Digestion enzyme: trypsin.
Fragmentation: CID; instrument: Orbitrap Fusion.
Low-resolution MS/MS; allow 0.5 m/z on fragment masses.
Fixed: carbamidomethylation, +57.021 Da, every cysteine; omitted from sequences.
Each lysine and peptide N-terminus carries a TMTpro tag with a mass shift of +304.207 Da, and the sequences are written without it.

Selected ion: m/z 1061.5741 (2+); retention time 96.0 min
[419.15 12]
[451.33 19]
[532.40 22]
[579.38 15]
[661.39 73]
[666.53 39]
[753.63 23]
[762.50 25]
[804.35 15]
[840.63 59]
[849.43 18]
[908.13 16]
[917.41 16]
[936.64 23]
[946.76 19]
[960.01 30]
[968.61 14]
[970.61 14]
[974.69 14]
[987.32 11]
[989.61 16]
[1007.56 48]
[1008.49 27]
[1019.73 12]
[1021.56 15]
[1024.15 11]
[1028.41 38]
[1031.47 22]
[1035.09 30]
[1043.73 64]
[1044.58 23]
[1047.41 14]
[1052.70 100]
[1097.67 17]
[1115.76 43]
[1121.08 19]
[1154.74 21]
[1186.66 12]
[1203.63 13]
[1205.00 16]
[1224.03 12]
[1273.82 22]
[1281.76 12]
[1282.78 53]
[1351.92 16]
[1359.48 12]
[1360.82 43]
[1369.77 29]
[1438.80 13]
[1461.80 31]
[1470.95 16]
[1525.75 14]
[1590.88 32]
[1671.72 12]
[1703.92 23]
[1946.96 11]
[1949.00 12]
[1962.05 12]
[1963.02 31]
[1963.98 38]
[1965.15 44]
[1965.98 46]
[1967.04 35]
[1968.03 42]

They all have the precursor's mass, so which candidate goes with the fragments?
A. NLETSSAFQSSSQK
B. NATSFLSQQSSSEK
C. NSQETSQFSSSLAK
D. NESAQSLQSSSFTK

A fits best. Series b and y, matched ions: 24 for A, 6 for B, 6 for C and 4 for D.

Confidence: 99%
Identified fragments: 451.33 is y(1) | 579.38 is y(2) | 666.53 is y(3) | 753.63 is y(4) | 840.63 is y(5) | 968.61 is y(6) | 1115.76 is y(7) | 1186.66 is y(8) | 1273.82 is y(9) | 1360.82 is y(10) | 1461.80 is y(11) | 1590.88 is y(12) | 1703.92 is y(13) | 532.40 is b(2) | 661.39 is b(3) | 762.50 is b(4) | 849.43 is b(5) | 936.64 is b(6) | 1007.56 is b(7) | 1154.74 is b(8) | 1282.78 is b(9) | 1369.77 is b(10) | 1097.67 is y(7)-H2O | 989.61 is b(7)-H2O | 1438.80 is b(11)-H2O | 1525.75 is b(12)-H2O | 1052.70 is prec-H2O++ | 1008.49 is b(7) isotope